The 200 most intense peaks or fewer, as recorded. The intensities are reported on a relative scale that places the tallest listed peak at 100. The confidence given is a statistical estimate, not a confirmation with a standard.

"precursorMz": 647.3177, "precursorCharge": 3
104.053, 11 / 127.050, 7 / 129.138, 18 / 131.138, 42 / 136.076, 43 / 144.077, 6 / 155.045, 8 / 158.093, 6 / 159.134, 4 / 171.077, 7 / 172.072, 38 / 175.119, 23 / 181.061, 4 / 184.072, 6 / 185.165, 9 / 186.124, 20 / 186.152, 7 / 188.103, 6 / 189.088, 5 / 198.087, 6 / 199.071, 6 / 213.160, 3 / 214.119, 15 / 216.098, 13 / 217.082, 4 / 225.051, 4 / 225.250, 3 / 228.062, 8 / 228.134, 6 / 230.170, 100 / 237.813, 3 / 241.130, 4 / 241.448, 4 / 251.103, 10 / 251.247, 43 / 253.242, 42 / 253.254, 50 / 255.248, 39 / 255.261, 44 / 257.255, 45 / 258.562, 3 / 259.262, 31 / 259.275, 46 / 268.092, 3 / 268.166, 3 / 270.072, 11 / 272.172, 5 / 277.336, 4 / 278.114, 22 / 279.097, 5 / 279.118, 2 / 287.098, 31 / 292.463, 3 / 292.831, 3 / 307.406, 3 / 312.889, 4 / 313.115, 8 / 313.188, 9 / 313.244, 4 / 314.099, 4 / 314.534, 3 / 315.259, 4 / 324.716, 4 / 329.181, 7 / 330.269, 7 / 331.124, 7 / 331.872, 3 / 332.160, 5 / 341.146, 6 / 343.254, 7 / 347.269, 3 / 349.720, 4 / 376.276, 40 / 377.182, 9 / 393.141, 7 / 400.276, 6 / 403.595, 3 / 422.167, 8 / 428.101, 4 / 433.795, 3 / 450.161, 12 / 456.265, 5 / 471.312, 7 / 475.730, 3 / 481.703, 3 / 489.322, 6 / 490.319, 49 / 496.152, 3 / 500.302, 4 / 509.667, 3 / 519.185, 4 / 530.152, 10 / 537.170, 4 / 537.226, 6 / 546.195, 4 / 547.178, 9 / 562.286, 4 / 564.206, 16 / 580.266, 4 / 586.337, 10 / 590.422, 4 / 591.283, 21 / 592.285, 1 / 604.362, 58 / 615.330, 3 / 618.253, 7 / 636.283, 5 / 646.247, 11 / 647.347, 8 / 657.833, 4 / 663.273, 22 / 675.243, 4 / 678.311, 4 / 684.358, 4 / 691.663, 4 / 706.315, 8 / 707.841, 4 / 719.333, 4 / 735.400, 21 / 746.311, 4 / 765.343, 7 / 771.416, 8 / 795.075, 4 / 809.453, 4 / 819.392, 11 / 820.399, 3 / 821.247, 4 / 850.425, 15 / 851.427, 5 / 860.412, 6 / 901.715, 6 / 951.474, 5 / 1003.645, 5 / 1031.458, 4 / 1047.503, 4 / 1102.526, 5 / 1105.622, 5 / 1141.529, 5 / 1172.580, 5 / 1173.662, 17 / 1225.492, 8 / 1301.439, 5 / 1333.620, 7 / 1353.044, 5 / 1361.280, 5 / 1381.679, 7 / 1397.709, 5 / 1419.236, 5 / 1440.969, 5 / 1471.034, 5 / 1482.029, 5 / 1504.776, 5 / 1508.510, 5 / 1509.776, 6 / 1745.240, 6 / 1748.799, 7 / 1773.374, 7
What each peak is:
y1 376.276
y2 490.319
y3 604.362
y4 735.400
y5 850.425
y6 951.474
b2 172.072
b3 287.098
b4 450.161
b5 564.206
b6 663.273
y7-H2O 1047.503
b2-NH3 155.045
b3-NH3 270.072
b5-H2O 546.195
b5-NH3 547.178
a2 144.077
a4 422.167
internal NTD-H2O 313.115
internal NVV 313.188
internal INT 329.181
internal NTD 331.124
internal YNV 377.182
internal DYN 393.141
imm M 104.053
imm Y 136.076
cleaved tag 230.170
reporter 129.138
reporter 131.138
y5+i 851.427
Peptide: NGDYNVVINTDMNNK[+229.1629]
Assignment confidence: 99%
Mods: a TMT 6/10/11-plex tag on K15
Elemental formula: C78[13C]4H131N22[15N]O29S
Monoisotopic mass: 1938.9308 Da
Intensity explained: 37%
Backbone bonds with an ion: 11 of 14
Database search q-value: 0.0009
Source protein: Vitellogenin domain-containing protein (MGAL_10B076141, A0A8B6HLJ4)
Protein positions: 1299-1313
Measured neutral mass: 1938.931 Da

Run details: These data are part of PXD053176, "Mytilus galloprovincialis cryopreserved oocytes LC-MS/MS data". The biological material was derived from Mytilus galloprovincialis. Experimental condition: material: oocytes; multiplexed conditions: seawater control, DMSO 1.5 M, ethylene glycol 1.5 M, each cryoprotectant with flash freezing or monitored slow freezing; fraction: 2. Enzymatic digestion was performed using trypsin. Instrument | LTQ Orbitrap Elite.